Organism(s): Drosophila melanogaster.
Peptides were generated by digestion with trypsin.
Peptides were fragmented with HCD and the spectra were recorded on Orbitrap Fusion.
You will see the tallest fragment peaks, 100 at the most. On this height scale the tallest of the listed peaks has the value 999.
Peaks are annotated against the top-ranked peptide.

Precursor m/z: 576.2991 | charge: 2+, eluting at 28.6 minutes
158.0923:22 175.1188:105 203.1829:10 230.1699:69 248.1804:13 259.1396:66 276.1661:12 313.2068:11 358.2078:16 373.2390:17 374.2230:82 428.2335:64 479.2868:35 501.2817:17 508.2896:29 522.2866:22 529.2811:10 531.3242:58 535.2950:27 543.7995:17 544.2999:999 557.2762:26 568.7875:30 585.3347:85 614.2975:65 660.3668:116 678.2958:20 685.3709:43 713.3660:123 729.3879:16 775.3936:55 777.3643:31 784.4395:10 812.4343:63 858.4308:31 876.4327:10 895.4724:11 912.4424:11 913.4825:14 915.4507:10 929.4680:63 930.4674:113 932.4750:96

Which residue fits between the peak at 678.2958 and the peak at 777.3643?
Gap: 99.0685 | Match: valine (V) | Residue mass: 99.0684

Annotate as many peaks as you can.
y1 +R = 175.1188, y2 +T = 276.1661, y5 +GVV = 531.3242, y6 +E = 660.3668, y7 +D = 775.3936, b4 = 678.2958, b5 +V = 777.3643, b6 +V = 876.4327, y1-NH3 = 158.0923, y2-NH3 = 259.1396, y3-NH3 = 358.2078, b2-CH4SO = 428.2335, b3-CH4SO = 557.2762, b4-CH4SO = 614.2975, b5-CH4SO = 713.3660, b6-CH4SO = 812.4343, b7-CH4SO = 913.4825, parent-CH4SO 2+ = 544.2999, cleaved tag = 230.1699

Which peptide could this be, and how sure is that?
[+229.1629]-M[+15.9949]DEGVVTR
Est. probability: 0.99

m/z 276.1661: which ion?
m/z 276.1661 is labelled y2, which refers to the last 2 residues (TR), charge 1+.

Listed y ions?
y1, y2, y5, y6 and y7.

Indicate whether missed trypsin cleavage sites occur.
None present.